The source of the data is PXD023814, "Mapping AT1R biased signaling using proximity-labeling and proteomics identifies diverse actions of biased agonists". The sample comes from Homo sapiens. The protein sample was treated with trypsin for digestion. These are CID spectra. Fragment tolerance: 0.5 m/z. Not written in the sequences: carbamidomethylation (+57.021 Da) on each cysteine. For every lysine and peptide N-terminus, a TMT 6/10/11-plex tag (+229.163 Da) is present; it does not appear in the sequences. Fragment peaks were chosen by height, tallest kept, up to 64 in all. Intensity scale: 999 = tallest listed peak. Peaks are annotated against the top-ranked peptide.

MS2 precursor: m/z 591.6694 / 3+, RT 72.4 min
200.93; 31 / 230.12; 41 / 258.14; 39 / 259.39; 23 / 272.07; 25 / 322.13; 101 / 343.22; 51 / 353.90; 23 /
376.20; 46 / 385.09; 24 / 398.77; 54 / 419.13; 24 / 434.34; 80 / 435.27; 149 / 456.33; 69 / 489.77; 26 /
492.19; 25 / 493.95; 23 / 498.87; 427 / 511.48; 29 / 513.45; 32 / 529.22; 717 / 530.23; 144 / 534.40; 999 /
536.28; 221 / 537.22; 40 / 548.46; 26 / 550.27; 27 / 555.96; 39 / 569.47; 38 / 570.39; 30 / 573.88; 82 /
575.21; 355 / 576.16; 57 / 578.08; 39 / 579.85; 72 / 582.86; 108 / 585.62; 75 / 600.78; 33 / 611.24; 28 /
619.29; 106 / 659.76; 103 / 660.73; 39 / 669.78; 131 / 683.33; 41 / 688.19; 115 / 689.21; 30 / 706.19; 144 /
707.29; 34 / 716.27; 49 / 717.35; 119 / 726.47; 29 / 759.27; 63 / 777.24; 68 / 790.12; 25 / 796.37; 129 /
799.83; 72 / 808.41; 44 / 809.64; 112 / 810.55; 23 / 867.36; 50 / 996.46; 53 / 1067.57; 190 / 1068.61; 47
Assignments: 322.13 y2, 434.34 b6++, 435.27 y3, 498.87 b7++, 513.45 b2, 534.40 b8++, 536.28 y4, 537.22 y4 isotope, 575.21 y5-H2O, 576.16 y5-H2O isotope, 619.29 b10++, 669.78 b11++, 683.33 b4, 706.19 y6, 707.29 y6 isotope, 717.35 b12-H2O++, 726.47 b12++, 796.37 b5, 867.36 b6, 996.46 b7, 1067.57 b8, 1068.61 b8 isotope
Proposed peptide: PWIGLAEALGTLM(ox)R [99%]
Formula: C78[13C]4H134N19[15N]O21S
Share of listed intensity explained: 56%
Observed mass: 1771.986 Da